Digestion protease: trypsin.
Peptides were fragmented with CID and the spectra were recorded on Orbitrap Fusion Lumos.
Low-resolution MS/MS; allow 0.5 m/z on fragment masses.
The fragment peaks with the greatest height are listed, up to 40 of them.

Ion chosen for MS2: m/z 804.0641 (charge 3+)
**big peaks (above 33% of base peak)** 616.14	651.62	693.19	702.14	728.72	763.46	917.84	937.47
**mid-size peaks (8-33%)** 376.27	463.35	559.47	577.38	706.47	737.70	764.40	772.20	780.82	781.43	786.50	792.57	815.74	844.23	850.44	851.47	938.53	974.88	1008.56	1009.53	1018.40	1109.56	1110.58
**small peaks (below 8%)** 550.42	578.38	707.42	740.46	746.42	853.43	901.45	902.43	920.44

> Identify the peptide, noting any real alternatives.
(+229.16)-DHGSSSTSELATASSGENSK(+229.16) (99%)

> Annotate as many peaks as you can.
y1 376.27, y2 463.35, y3 577.38, y4 706.47, y5 763.46, y6 850.44, y7 937.47, y8 1008.56, y9 1109.56, b7 901.45, b10 2+ 616.14, b11 2+ 651.62, b12 2+ 702.14, b13 2+ 737.70, b14 2+ 780.82, b17 2+ 917.84, b18 2+ 974.88, b19 2+ 1018.40, y7-NH3 920.44, b9 2+ or y3-H2O 559.47, y3 13C 578.38, y4 13C 707.42, y5 13C 764.40, y6 13C 851.47, b7 13C 902.43, y7 13C 938.53, y9 13C 1110.58

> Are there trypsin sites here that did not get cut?
Zero missed sites.

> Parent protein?
Zinc finger CCCH domain-containing protein 6 (ZC3H6, P61129), residues 1053 to 1072.